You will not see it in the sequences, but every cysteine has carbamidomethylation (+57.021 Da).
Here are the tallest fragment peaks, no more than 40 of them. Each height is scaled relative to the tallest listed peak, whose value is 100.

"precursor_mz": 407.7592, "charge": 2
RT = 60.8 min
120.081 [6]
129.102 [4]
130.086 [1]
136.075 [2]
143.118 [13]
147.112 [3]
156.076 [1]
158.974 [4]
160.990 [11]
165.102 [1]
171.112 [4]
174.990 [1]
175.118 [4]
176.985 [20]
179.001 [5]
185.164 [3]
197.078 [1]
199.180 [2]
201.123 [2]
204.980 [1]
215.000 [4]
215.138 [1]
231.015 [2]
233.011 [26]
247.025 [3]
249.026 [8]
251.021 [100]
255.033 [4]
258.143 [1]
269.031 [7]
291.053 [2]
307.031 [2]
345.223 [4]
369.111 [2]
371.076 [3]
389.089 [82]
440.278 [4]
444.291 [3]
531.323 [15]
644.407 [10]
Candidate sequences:
* GLLSVAVR - 85%
Mods: none
Formula: C36H67N11O10
Calculated mass: 813.5072 Da
Species: Homo sapiens
Cleavage: one end was not made by the enzyme
Fragment annotation: 175.12 -> y1, 345.22 -> y3, 444.29 -> y4, 531.32 -> y5, 644.41 -> y6, 171.11 -> b2, 143.12 -> a2

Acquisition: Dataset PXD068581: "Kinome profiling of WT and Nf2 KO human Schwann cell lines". The biological source of the sample is Homo sapiens. Experimental condition: strain: hTERT ipn02.3 2lambda Schwann cell line; material: cultured Schwann cells; genotype: NF2 knockout; clone: NF2 knockout clone 3; medium: DMEM with 10% fetal bovine serum; extract: multiplexed kinase inhibitor bead (MIB) enrichment. The enzyme used for digestion was trypsin. MS2 spectra: HCD, acquired on Q Exactive HF.